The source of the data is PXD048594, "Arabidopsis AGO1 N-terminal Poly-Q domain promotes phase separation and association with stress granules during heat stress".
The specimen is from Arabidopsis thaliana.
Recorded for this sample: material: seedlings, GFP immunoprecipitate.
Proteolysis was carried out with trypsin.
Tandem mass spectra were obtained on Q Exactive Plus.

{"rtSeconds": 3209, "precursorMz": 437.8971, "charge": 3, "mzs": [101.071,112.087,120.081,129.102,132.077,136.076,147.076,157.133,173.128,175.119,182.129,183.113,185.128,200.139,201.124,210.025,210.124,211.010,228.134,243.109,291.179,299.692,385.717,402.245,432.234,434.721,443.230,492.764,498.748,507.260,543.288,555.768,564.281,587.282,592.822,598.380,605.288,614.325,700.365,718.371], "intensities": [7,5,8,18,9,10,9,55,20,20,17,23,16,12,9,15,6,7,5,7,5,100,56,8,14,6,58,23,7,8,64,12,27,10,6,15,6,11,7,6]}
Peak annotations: [(175.119, "y1 +R"), (598.380, "y5"), (299.692, "y5^2"), (385.717, "y7^2 +GD"), (443.230, "y8^2 +N[Deamidated]"), (507.260, "y9^2 +Q"), (564.281, "y10^2 +N"), (185.128, "b2 +AL"), (291.179, "y5-NH3^2"), (434.721, "y8-NH3^2"), (498.748, "y9-NH3^2"), (555.768, "y10-NH3^2"), (157.133, "a2"), (200.139, "LN-CO internal"), (228.134, "LN internal"), (243.109, "NQ internal"), (101.071, "imm. Q"), (112.087, "imm. R-NH3")]
Peptide candidates:
* ALNQN[Deamidated]GDPLGRR	99%
Mods: deamidation on N5
Chemical formula: C53H90N20O19
Error: +0.3 ppm
Matched intensity: 58%
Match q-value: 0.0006
Stretches of unproven order: A1-L2, G6-D7, P8-R11